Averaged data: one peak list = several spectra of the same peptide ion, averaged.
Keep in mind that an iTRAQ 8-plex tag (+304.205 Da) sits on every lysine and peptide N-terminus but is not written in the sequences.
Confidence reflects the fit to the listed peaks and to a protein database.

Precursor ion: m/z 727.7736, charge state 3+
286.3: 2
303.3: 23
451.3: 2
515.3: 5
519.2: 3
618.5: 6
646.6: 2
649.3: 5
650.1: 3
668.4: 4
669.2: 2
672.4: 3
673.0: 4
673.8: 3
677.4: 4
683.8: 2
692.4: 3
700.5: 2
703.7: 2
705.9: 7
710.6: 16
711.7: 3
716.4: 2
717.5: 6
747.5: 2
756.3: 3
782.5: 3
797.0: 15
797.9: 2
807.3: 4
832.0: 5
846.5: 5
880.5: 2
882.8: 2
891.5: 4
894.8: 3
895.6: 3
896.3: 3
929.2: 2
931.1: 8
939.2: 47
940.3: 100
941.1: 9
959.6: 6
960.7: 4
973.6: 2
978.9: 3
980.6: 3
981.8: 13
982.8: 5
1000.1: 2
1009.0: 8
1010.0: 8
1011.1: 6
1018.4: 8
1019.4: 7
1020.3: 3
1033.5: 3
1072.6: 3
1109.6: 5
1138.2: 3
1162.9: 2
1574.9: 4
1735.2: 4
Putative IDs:
- SLLVELISAKTDQR | very strong
Modifications: only the fixed ones
Chemical formula: C82[13C]14H169N25[15N]2O29
Calculated monoisotopic mass: 2180.2990 Da
Protein: Lipoxygenase 2, chloroplastic (LOX2, P38418)
Protein positions: 105-118
Stretches of unproven order: S8-K10, Q13-R14
Fragment ions:
303.3,y2
519.2,y4
618.5,b3
668.4,y9 2+
717.5,b4
782.5,y11 2+
832.0,b10 2+
846.5,b5
882.8,b11 2+
895.6,y13 2+
931.1,b12-H2O 2+
940.3,b12 2+
959.6,b6
960.7,b6 iso1
1072.6,b7
1109.6,y7

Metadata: Material from Arabidopsis thaliana was analysed. Acquired with CID fragmentation. MS2 resolution: low (0.5 m/z tolerance).